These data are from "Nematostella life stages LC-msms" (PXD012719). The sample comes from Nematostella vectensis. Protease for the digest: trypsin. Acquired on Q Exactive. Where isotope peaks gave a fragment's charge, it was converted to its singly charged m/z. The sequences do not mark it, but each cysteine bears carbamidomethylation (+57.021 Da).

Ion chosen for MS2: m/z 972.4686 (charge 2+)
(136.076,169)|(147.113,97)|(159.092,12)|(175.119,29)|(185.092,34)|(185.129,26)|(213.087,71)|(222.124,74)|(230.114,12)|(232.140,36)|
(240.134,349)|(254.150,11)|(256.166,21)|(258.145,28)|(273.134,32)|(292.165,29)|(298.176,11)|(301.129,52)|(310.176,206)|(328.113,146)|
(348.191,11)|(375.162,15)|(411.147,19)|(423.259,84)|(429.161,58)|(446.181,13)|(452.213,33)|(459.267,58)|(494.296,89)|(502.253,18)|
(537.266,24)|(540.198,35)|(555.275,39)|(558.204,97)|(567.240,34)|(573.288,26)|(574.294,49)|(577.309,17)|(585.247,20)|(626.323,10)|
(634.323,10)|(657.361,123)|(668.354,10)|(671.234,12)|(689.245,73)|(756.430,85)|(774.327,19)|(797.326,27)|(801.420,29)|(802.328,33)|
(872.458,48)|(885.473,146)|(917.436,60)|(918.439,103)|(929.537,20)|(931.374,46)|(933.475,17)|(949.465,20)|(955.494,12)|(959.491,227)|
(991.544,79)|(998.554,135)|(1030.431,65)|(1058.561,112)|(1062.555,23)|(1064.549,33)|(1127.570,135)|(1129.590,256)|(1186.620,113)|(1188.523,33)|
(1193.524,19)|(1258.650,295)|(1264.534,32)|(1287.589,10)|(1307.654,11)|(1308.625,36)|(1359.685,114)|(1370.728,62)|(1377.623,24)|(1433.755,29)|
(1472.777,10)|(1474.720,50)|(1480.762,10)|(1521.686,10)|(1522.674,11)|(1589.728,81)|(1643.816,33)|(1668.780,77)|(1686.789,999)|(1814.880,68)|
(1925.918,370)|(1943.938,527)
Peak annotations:
147.113	y(1) +K
310.176	y(2) +Y
423.259	y(3) +L
494.296	y(4) +A
657.361	y(5) +Y
756.430	y(6) +V
885.473	y(7) +E
998.554	y(8) +L
1129.590	y(9) +M
1258.650	y(10) +E
1359.685	y(11) +T
1474.720	y(12) +D
1589.728	y(13) +D
1686.789	y(14) +P
1814.880	y(15) +K
258.145	b(2) +EK
585.247	b(5) +PDD
1188.523	b(10)
1287.589	b(11) +V
1521.686	b(13) +YA
292.165	y(2)-H2O
1668.780	y(14)-H2O
240.134	b(2)-H2O
452.213	b(4)-H2O
567.240	b(5)-H2O
797.326	b(7)-H2O
1943.938	prec
185.092	int(PD-CO)
185.129	int(AL)
213.087	int(PD)
328.113	int(PDD)
348.191	int(YAL)
429.161	int(PDDT)
558.204	int(PDDTE)
689.245	int(PDDTEM)
136.076	Y immonium
Best match: EKPDDTEMLEVYALYK
Reliability: confident
Runners-up: -
Formula: C87H134N18O30S
Theoretical neutral mass: 1942.9234 Da
Backbone bonds with an ion: 15 of 15
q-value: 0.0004
Source protein: ACB domain-containing protein (NEMVEDRAFT_v1g81002, A7RG39)
Residues: 13-28
Taxon: Nematostella vectensis
Neutral mass: 1942.923 Da